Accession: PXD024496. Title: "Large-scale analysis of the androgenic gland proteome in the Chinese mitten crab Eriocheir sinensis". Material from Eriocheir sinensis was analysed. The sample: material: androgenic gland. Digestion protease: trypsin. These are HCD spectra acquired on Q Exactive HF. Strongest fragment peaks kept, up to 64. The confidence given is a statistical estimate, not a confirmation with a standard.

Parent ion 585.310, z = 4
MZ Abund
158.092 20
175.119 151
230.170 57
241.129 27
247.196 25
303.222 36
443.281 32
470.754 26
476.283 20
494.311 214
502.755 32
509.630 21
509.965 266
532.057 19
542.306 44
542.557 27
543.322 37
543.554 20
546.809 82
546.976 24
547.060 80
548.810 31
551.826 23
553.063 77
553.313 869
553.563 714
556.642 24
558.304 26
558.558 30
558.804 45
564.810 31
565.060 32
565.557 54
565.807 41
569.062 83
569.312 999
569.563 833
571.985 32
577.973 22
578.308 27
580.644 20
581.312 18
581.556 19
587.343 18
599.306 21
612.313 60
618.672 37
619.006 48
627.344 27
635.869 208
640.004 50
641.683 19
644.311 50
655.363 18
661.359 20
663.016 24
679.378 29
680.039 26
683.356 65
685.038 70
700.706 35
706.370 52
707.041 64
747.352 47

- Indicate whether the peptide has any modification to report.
  Yes. What should be reported: a TMT 6/10/11-plex tag on the N-terminus, oxidation on M2, oxidation on M3 and a TMT 6/10/11-plex tag on K12.

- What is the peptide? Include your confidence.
  [TMT6plex]-TM[Oxidation]M[Oxidation]GETRPADSK[TMT6plex]PGTIR
How sure: 99%

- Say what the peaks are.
  y1-NH3: 158.092
y1: 175.119
whole tag: 230.170
a1: 303.222
y11+++: 476.283
y7++: 494.311
y16++++: 502.755
y12+++: 509.965
y5: 543.322
y8++: 551.826
p-CH4SO++++: 569.312
p-CH4SO++++ iso1: 569.563
y14+++: 571.985
y9++: 587.343
b12+++: 599.306
y10++: 635.869
b5-CH4SO: 747.352